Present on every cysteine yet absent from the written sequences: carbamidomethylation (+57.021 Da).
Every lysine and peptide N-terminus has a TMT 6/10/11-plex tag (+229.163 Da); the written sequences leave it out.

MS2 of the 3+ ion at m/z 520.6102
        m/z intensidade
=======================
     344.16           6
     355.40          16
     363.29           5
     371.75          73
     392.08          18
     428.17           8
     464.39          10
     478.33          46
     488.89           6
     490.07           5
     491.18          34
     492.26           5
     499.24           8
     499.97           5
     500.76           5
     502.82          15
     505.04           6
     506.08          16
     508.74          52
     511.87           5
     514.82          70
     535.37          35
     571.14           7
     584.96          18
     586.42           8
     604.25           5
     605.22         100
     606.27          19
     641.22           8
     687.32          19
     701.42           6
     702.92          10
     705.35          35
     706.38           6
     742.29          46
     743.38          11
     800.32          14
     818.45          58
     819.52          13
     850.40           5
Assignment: TSVSTLHNVCGR
Estimated probability: 0.99
Other possibilities: none close
Modified residues: only the fixed ones | Calculated monoisotopic mass: 1558.8089 Da | Precursor mass error: -0.1 ppm | Bond coverage: 6 of 11 | Source protein: Protein arginine N-methyltransferase HSL7 (HSL7, P38274) | Location: 810-821 | Protein's organism: Saccharomyces cerevisiae | Precursor neutral mass: 1558.809 Da | Order not shown by the fragments: T1-S4, C10-R12
Ions assigned:
* 371.75 = y6++
* 392.08 = y3+
* 428.17 = y7++
* 478.33 = b7++
* 491.18 = y4+
* 492.26 = y4+ 13C
* 499.24 = b3-H2O+
* 514.82 = parent-H2O+++
* 535.37 = b8++
* 584.96 = b9++
* 604.25 = b4+
* 605.22 = y5+
* 606.27 = y5+ 13C
* 687.32 = b5-H2O+
* 705.35 = b5+
* 706.38 = b5+ 13C
* 742.29 = y6+
* 743.38 = y6+ 13C
* 818.45 = b6+
* 819.52 = b6+ 13C

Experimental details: The sample analysed here came from Saccharomyces cerevisiae. Experimental condition: run type: fraction series; method: TMT 2-plex, multinotch SPS-MS3, Orbitrap Fusion; fraction: fraction 17. The fragment scans are low resolution (about ±0.5 m/z).